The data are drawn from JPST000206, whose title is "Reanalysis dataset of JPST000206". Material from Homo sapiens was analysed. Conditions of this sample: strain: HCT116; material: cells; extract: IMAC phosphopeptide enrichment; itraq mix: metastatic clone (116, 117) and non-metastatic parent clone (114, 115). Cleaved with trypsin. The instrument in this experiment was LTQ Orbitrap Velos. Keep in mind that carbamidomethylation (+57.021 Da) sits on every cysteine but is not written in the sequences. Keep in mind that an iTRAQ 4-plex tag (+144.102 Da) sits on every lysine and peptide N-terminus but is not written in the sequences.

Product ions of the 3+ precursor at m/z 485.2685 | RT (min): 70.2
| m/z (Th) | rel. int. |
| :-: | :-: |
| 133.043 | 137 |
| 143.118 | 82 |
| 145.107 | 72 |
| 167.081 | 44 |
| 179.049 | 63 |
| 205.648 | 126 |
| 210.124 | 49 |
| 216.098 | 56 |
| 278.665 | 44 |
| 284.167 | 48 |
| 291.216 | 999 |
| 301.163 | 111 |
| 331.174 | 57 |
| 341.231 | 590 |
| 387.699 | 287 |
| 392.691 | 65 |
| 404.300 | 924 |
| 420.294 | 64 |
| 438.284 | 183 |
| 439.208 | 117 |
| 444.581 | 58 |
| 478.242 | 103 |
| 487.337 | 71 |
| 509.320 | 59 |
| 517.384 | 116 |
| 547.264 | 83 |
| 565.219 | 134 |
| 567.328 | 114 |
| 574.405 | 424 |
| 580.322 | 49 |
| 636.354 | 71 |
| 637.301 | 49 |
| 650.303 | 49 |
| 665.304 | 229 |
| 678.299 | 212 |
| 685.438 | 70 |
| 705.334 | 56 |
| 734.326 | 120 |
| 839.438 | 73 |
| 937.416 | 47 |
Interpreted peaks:
y1 291.216
y2 404.300
b2-H3PO4 341.231
y4 574.405
b4 665.304
b3-H3PO4 438.284
b5-H2O 734.326
b2 439.208
y3 517.384
b4-H3PO4 567.328
b7-H3PO4 839.438
y5-NH3 685.438
internal SQ 216.098
b7 937.416
Top candidate: LT(ph)PESQGLLK - confident
Formula: C56[13C]6H109N14[15N]2O21P | Calculated monoisotopic mass: 1452.7833 Da | Mass error: +0.3 ppm | Explained intensity: 64% | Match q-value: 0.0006 | Observed mass: 1452.784 Da | Order taken from the database: L1-T2, P3-E4, S5-Q6